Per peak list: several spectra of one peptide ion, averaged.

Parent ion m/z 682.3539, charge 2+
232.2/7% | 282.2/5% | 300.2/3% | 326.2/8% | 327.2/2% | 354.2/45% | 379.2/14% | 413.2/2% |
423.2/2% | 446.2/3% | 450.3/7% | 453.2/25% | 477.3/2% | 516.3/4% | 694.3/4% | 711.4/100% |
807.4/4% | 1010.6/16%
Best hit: Q[-17.0265]EIVSLFNAFGR 99%
Chemical formula: C63H94N16O18 | Calculated monoisotopic mass: 1362.6932 Da | Intensity explained: 91% | Bond coverage: 6 of 11 | Species: Rattus norvegicus
Labelled peaks:
ion	m/z
y2	232.2
a3	326.2
b3	354.2
y3	379.2
y4	450.3
b4	453.2
y6-NH3	694.3
y6	711.4
y7-NH3	807.4
y9	1010.6

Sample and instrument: Source species: Rattus norvegicus. Precursors were fragmented using CID. Expect fragment mass errors of up to 0.5 m/z.